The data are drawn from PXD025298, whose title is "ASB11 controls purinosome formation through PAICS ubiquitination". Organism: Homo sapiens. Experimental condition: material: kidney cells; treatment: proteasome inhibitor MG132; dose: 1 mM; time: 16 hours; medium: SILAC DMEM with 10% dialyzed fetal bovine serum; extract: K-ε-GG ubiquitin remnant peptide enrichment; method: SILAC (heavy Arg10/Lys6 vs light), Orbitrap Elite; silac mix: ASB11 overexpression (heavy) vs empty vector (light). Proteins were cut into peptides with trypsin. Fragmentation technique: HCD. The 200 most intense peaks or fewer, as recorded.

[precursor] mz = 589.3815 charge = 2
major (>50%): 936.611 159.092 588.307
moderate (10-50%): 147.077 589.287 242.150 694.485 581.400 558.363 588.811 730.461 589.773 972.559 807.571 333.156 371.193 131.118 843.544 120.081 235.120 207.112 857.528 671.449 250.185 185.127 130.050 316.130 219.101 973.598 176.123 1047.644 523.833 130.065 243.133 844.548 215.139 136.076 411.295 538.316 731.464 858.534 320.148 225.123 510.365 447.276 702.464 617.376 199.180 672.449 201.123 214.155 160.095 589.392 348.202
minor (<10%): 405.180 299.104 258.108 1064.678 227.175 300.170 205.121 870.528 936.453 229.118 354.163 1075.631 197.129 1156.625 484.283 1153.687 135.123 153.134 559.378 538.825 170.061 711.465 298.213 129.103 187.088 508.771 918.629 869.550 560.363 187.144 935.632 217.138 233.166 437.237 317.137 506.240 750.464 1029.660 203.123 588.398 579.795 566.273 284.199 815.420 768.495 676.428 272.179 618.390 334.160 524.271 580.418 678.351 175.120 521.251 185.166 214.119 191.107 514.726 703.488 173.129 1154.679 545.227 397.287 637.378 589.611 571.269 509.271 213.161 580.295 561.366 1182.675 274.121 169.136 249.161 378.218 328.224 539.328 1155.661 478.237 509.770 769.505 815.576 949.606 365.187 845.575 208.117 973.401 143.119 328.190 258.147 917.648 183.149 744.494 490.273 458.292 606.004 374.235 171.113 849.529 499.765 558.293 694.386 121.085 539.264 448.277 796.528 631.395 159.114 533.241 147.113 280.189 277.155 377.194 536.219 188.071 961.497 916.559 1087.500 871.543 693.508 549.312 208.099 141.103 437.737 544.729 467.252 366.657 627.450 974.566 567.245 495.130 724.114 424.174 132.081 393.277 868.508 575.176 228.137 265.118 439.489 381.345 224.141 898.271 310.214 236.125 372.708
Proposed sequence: LQELLAVLLR(+10)
Confidence: very high
Elemental formula: C48[13C]6H98N10[15N]4O14; Bonds covered: 9 of 9; Source protein: Transcription factor IIIB 50 kDa subunit (BRF2, Q9HAW0); Neutral mass: 1176.748 Da; Order not fixed by the main ion series: none
Annotation:
- y1+, 185.127
- a2+, 214.155
- b2-H2O+, 224.141
- b2-NH3+, 225.123
- b2+, 242.150
- internal-LAV, 284.199
- y2+, 298.213
- b3-NH3+, 354.163
- b3+, 371.193
- internal-LLAV, 397.287
- y3+, 411.295
- b4-NH3+, 467.252
- internal-QELL, 484.283
- y4+, 510.365
- y9-H2O++, 523.833
- y5+, 581.400
- y6+, 694.485
- y7+, 807.571
- y8+, 936.611
- y9-NH3+, 1047.644
- y9+, 1064.678